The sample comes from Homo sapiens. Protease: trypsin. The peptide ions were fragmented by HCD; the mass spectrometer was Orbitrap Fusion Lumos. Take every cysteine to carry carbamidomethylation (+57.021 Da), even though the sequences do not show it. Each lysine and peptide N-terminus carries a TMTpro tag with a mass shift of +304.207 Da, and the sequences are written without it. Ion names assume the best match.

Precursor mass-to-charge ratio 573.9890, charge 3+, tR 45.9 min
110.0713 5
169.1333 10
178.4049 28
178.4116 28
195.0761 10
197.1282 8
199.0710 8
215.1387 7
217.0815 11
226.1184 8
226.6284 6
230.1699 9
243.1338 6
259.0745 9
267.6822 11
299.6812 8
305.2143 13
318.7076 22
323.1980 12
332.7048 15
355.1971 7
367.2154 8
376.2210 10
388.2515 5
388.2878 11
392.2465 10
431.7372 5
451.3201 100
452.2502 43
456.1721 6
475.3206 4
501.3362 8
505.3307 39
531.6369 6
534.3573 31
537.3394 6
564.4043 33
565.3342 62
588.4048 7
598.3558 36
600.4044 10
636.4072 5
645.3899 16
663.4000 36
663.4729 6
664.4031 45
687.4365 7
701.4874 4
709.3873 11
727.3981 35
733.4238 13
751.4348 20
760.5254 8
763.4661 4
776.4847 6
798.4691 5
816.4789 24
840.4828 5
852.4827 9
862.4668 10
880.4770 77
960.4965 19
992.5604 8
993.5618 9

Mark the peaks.
451.3201 [y1], 598.3558 [y2], 299.6812 [y2++], 727.3981 [y3], 840.4828 [y4], 452.2502 [b1], 565.3342 [b2], 664.4031 [b3], 751.4348 [b4], 880.4770 [b5], 993.5618 [b6], 534.3573 [y2-CH4SO], 267.6822 [y2-CH4SO++], 663.4000 [y3-CH4SO], 709.3873 [y3-H2O], 355.1971 [y3-H2O++], 776.4847 [y4-CH4SO], 992.5604 [y6-CH4SO], 501.3362 [b2-CH4SO], 600.4044 [b3-CH4SO], 687.4365 [b4-CH4SO], 733.4238 [b4-H2O], 816.4789 [b5-CH4SO], 862.4668 [b5-H2O], 537.3394 [a2], 636.4072 [a3], 852.4827 [a5], 199.0710 [internal-SE-H2O], 215.1387 [internal-EI-CO], 217.0815 [internal-SE], 243.1338 [internal-EI], 305.2143 [whole tag]

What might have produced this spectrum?
M[Oxidation]LVSEIEM[Oxidation]K
Chance of being right: 99%
Not ruled out: none in contention

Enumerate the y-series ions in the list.
y1, y2, y3 and y4.